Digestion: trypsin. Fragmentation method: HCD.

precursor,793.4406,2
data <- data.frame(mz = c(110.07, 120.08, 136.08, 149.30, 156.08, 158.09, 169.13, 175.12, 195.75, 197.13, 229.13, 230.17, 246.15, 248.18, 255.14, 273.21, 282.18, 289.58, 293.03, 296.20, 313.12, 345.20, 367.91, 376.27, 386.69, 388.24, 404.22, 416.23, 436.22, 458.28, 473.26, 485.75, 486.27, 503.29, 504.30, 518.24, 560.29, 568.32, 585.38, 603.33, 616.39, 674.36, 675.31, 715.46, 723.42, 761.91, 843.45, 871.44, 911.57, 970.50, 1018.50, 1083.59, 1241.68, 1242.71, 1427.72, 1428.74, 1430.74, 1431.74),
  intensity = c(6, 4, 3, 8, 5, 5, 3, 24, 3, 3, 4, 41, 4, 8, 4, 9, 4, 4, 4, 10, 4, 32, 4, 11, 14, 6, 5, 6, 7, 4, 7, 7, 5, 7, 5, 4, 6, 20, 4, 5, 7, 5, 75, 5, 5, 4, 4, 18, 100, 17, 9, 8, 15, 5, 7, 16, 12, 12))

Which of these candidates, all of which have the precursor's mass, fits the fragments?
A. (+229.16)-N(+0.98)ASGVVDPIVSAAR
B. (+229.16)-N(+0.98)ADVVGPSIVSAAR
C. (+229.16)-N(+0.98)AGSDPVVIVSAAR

C
Matched b and y ion counts: 11 for A, 10 for B and 15 for C.

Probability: 99%
Peak labels:
  158.09 y1-NH3+
  169.13 int PV-CO
  175.12 y1+
  197.13 int PV
  229.13 y2-NH3+
  230.17 cleaved tag
  246.15 y2+
  296.20 int PVV
  345.20 b1+
  388.24 a2+
  404.22 y4+
  416.23 b2+
  473.26 b3+
  486.27 y5-NH3+
  503.29 y5+
  560.29 b4+
  616.39 y6+
  675.31 b5+
  843.45 a7+
  871.44 b7+
  911.57 y9+
  970.50 b8+
  1083.59 b9+
  1241.68 y13+